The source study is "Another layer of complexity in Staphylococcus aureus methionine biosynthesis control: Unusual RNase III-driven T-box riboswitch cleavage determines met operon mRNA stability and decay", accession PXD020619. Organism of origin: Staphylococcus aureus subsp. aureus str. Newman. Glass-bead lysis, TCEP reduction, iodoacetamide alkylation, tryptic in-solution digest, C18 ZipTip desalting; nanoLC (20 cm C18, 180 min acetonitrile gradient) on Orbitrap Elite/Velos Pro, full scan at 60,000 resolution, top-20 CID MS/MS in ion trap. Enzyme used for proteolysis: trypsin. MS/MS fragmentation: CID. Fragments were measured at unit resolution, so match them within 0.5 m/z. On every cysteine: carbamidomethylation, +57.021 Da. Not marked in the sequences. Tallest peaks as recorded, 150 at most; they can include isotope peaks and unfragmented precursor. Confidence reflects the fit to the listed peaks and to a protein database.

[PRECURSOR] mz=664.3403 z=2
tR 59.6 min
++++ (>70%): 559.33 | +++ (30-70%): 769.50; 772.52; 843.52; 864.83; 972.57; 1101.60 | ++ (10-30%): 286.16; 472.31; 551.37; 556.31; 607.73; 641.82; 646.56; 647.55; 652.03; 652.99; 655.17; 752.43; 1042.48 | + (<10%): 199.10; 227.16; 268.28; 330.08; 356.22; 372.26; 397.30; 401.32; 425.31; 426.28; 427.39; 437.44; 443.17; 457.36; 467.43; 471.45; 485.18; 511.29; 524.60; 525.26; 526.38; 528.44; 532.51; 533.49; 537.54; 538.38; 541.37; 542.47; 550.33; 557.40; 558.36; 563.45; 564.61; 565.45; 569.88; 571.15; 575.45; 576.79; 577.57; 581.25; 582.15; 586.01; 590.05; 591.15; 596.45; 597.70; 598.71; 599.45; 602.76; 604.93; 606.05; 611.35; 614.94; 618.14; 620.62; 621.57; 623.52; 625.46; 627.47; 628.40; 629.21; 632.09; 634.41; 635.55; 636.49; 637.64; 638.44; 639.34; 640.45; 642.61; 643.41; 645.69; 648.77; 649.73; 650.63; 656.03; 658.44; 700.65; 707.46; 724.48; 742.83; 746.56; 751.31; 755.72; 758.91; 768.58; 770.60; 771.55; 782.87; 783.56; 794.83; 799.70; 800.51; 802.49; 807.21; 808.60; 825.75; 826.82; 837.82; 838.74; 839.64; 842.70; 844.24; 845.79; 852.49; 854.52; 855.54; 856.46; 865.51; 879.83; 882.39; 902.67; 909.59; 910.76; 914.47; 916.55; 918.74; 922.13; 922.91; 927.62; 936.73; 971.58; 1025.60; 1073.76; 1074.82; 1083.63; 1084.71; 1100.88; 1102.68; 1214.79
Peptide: ILEEANVSADTR[+10.0083] [99%]
Molecular formula: C48[13C]6H92N12[15N]4O22
Calculated mass: 1326.6655 Da
Precursor mass error: +0.4 ppm
Explained intensity: 47%
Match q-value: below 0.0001
Assigned peaks: 559.33 [y5], 772.52 [y7], 1101.60 [y10], 769.50 [b7], 843.52 [y8], 972.57 [y9], 655.17 [parent-H2O²⁺], 752.43 [b7-NH3], 286.16 [y2], 551.37 [y10²⁺], 607.73 [y11²⁺], 472.31 [y4], 1042.48 [b10], 556.31 [b5], 542.47 [y10-H2O²⁺], 856.46 [b8], 485.18 [b4], 927.62 [b9], 227.16 [b2], 401.32 [y3], 658.44 [y6], 356.22 [b3], 541.37 [y5-H2O], 770.60 [b7 13C], 457.36 [a4], 1102.68 [y10 13C], 268.28 [y2-H2O], 557.40 [b5 13C]